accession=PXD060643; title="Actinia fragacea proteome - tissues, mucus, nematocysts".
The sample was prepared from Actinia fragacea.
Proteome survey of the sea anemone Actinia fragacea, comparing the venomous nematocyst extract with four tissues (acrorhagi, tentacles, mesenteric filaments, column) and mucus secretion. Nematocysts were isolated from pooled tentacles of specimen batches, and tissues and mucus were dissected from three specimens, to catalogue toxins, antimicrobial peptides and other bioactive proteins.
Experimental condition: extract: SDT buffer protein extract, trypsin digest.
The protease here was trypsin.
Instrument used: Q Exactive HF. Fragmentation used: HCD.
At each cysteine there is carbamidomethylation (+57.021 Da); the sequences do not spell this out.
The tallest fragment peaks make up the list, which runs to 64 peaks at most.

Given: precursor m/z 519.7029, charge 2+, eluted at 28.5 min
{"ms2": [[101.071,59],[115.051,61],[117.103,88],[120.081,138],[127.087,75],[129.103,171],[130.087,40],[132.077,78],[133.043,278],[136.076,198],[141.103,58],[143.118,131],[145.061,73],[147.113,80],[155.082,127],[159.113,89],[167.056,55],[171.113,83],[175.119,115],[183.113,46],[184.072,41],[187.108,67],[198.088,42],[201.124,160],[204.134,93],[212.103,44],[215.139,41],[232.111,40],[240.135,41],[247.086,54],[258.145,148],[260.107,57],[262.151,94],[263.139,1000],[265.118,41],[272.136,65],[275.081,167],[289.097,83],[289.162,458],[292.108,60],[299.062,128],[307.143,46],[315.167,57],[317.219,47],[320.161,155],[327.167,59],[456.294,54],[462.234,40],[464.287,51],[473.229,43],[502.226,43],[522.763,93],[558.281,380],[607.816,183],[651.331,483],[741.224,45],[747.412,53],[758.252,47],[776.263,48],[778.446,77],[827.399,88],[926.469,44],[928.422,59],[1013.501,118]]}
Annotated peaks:
- 101.071: imm(Q)
- 115.051: b(2)
- 120.081: imm(F)
- 133.043: imm(C(cam))
- 212.103: int GGP
- 247.086: a(3)
- 263.139: y(2)
- 275.081: b(3)
- 320.161: y(3)
- 758.252: b(9)-H2O
- 776.263: b(9)
Proposed peptide: GGCQGDSGGPF (55%); or something unlisted (45%)
Precursor neutral mass: 1037.391 Da